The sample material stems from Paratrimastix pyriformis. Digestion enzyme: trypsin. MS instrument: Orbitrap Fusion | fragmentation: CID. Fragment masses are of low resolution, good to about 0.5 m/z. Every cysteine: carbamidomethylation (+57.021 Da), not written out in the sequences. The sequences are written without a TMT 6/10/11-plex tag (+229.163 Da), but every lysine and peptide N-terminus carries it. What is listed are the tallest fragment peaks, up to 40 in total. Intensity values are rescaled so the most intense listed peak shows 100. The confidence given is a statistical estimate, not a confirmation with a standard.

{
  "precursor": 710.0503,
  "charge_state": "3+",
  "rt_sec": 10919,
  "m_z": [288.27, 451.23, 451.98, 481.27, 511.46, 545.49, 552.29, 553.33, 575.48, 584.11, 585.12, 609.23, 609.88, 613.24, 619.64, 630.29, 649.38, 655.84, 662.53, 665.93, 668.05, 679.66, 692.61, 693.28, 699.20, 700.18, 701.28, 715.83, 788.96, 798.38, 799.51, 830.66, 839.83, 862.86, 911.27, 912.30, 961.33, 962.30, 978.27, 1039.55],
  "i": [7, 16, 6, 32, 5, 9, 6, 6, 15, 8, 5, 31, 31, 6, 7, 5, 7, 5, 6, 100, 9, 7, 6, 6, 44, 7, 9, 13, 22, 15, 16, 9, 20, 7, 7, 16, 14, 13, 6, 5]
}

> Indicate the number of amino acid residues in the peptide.
A total of 16 residues.

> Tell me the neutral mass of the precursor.
Using (m/z − 1.00728) × 3, the mass is 2127.129 Da.

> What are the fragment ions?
{"451.23": "y3", "552.29": "y4", "699.20": "y5", "798.38": "y6", "1039.55": "y8", "961.33": "b7", "481.27": "b7++", "545.49": "b8++", "609.23": "b9++", "665.93": "b10++", "715.83": "b11++", "788.96": "b12++", "839.83": "b13++", "830.66": "b13-H2O++", "575.48": "y9-H2O++ or b3", "912.30": "b14-H2O++ or b14-NH3++", "700.18": "y5 13C"}

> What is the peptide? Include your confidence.
DVMTDAVQQLVFTYLR (prob. 99%)

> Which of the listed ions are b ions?
b7, b8, b9, b10, b11, b12 and b13.

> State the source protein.
Uncharacterized protein (PAPYR_4589, A0ABQ8UQA8), residues 2218 to 2233.

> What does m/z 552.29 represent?
The peak at m/z 552.29 belongs to y4, i.e. the last 4 residues (TYLR), charge 1+.

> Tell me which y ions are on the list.
y3, y4, y5, y6 and y8.